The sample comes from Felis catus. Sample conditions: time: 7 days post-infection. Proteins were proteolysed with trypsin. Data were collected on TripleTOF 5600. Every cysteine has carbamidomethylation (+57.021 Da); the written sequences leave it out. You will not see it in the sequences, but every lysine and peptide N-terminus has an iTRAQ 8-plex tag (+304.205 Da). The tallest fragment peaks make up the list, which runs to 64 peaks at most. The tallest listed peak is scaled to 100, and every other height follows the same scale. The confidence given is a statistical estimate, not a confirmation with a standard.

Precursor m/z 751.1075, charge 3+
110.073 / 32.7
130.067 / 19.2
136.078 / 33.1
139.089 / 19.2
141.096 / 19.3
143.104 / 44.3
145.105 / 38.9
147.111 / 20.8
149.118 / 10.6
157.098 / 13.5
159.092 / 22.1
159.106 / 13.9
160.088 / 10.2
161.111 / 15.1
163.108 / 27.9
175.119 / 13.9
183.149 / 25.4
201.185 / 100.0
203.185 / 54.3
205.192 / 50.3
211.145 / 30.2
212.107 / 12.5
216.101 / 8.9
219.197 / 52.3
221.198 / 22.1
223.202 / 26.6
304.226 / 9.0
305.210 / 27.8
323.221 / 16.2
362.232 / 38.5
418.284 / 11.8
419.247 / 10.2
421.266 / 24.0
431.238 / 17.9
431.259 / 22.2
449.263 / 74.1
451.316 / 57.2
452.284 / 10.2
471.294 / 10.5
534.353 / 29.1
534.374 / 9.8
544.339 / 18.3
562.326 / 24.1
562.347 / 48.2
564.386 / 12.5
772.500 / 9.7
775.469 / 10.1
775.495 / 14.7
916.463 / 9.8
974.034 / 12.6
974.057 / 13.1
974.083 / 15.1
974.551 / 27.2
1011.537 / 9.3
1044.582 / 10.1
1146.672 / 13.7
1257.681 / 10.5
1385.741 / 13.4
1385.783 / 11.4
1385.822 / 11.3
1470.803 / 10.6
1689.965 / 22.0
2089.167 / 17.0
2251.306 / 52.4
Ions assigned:
mz,ion
451.316,y1+
775.495,y4+
1689.965,y11+
362.232,b1+
449.263,b2+
562.347,b3+
544.339,b3-H2O+
421.266,a2+
534.353,a3+
2251.306,precursor+
471.294,internal IPLF
159.092,imm(W)
305.210,cleaved tag
What it could be:
#1 GSIPLFWSQRPNLK - almost certain, 99%
Elemental formula: C91[13C]14H167N27[15N]2O25
Calculated mass: 2250.3098 Da
Precursor mass error: -4.1 ppm
Explained intensity: 29%
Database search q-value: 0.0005
Protein match: Phosphatidylinositol-3-phosphatase SAC1 (SACM1L, A0ABI8ALI2)
Position in protein: 258-271
Species: Felis catus
Neutral mass: 2250.301 Da
Stretches of unproven order: P4-R10, P11-L13